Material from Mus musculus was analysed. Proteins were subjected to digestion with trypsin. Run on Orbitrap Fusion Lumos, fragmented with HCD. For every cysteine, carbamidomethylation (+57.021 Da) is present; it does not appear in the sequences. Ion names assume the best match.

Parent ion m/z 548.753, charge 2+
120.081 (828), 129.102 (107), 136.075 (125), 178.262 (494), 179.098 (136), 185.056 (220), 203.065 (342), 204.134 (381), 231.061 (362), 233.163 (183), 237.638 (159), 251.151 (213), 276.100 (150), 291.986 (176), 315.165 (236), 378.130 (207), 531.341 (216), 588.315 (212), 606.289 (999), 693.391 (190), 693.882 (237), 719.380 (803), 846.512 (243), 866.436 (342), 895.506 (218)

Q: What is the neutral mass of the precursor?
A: It is 1095.491 Da, since (m/z − 1.00728) × 2 gives that value.

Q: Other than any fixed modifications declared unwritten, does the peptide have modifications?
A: No, there is none to report.

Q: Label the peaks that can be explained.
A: y2 +GK = 204.134, y5 +CLE = 606.289, y6 +L = 719.380, y7 +F = 866.436, b2 +DD = 231.061, b3 +F = 378.130, y1-H2O = 129.102, y3-H2O = 315.165, a2 = 203.065, imm(F) = 120.081

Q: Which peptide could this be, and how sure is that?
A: DDFLCLEGK (high, 99%)

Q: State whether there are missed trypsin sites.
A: No missed sites.

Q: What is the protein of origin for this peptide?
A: Plasma membrane calcium-transporting ATPase 4 (Atp2b4, Q6Q477), residues 718 to 726.

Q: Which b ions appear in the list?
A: b2 and b3.

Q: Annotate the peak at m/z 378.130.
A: Identity of m/z 378.130: b3 - the first 3 residues (DDF), charge 1+.